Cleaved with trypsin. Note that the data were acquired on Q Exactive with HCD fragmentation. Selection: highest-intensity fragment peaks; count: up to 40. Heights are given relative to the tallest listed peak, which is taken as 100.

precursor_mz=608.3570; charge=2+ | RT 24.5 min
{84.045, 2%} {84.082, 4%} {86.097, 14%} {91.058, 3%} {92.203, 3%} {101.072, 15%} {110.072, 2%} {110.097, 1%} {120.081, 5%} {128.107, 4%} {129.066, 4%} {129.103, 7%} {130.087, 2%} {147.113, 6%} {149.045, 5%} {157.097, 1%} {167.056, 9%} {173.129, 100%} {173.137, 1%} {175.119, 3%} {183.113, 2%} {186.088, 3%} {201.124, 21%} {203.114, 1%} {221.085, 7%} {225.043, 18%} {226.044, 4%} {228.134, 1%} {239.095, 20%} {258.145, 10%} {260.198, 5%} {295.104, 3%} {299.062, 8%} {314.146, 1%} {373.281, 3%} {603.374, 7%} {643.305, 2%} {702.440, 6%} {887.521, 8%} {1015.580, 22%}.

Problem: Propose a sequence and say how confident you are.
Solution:
1. TVGAGQVTEILK - 0.99

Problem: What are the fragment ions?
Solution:
84.045 → imm(E-H2O)
84.082 → imm(K-NH3)
86.097 → imm(L/I)
101.072 → imm(Q)
129.066 → int. GA
129.103 → y1-H2O
130.087 → y1-NH3
147.113 → y1
157.097 → int. VG
173.129 → a2
183.113 → b2-H2O
186.088 → int. GQ
201.124 → b2
228.134 → int. QV
258.145 → b3
260.198 → y2
314.146 → int. GAGQ
373.281 → y3
603.374 → y5
702.440 → y6
887.521 → y8
1015.580 → y10